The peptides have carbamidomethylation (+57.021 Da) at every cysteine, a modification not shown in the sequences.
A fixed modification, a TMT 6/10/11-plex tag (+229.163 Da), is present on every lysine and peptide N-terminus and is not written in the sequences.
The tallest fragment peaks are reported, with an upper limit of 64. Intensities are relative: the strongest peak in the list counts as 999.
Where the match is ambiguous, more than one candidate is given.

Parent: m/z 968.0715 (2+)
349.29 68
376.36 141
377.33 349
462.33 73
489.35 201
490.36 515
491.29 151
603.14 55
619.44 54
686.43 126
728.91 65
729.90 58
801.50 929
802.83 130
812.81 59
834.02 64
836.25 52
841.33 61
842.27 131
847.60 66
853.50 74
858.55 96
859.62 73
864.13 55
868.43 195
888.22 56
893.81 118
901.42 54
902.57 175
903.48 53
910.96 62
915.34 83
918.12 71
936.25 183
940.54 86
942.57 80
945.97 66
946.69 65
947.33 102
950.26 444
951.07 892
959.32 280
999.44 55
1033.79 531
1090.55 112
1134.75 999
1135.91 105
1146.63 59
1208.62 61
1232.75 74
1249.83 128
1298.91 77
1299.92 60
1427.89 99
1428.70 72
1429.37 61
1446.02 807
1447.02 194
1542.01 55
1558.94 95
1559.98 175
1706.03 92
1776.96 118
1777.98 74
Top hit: FLPVDTPGNYILK, probability 0.99
Modified residues: only the fixed ones | Precursor mass error: +0.1 ppm | Intensity explained: 58% | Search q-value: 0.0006 | Protein match: Nodal modulator 3 (PAPYR_3891, A0ABQ8UQM5) | Residues whose order the peaks leave open: P3-V4, P7-I11
Fragment annotation: 349.29 a1; 376.36 y1; 377.33 b1; 462.33 a2; 489.35 y2; 490.36 b2; 491.29 b2 M+1; 686.43 b4; 801.50 b5; 902.57 b6; 903.48 b6 M+1; 959.32 prec-H2O^2; 1033.79 y7; 1134.75 y8; 1135.91 y8 M+1; 1232.75 y9-NH3; 1249.83 y9; 1427.89 y11-H2O; 1446.02 y11; 1447.02 y11 M+1; 1558.94 y12; 1559.98 b12

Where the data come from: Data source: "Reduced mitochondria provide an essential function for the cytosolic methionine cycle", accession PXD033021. Sample origin: Paratrimastix pyriformis. Proteolytic enzyme: trypsin. Instrument: Orbitrap Fusion; fragmentation: CID. The fragment scans are low resolution (about ±0.5 m/z).